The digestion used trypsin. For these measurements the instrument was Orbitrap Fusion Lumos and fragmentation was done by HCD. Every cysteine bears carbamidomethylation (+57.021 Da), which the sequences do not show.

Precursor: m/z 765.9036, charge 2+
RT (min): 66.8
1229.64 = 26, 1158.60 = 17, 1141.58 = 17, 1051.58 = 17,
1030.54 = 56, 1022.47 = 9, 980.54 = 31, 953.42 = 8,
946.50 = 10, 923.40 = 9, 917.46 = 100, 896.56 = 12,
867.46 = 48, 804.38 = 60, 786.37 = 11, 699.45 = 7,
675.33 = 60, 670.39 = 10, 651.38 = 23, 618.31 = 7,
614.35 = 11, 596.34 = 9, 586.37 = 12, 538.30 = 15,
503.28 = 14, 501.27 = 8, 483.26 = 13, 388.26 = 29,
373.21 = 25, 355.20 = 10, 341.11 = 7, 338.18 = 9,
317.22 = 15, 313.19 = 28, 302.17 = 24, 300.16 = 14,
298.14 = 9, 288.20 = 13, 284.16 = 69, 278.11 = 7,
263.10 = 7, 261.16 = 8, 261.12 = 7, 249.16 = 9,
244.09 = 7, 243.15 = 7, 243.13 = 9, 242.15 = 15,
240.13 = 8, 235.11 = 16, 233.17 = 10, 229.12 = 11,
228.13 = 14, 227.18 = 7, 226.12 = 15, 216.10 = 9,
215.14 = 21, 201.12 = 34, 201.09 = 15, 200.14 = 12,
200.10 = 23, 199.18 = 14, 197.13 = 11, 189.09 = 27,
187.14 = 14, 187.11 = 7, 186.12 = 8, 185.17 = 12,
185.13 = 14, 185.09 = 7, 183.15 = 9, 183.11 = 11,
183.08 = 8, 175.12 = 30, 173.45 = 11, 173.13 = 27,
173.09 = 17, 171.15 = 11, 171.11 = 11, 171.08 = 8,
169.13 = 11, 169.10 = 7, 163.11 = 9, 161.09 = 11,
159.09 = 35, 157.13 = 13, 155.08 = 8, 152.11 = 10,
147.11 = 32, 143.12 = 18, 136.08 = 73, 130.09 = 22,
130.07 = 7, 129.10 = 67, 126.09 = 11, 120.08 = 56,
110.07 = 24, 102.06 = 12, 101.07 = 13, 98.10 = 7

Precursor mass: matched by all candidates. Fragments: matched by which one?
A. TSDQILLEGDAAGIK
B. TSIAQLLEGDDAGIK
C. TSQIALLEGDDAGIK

B, TSIAQLLEGDDAGIK. b and y ion matches: 5 for A, 16 for B and 12 for C.

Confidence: 99%
Annotation: 917.46 (y9+); 284.16 (b3-H2O+); 129.10 (y1-H2O+); 675.33 (y7+); 804.38 (y8+); 1030.54 (y10+); 147.11 (y1+); 388.26 (y4+); 313.19 (internal IAQ); 189.09 (b2+); 1229.64 (y12+); 373.21 (b4+); 302.17 (b3+); 130.09 (y1-NH3+); 1158.60 (y11+); 1141.58 (y11-NH3+); 242.15 (internal AGI); 317.22 (y3+); 503.28 (y5+); 300.16 (internal LEG); 101.07 (Imm-Q); 483.26 (b5-H2O+); 102.06 (Imm-E); 786.37 (y8-H2O+); 614.35 (b6+); 161.09 (a2+); 355.20 (b4-H2O+); 596.34 (b6-H2O+); 171.08 (b2-H2O+); 501.27 (b5+); 618.31 (y6+); 244.09 (internal DAG)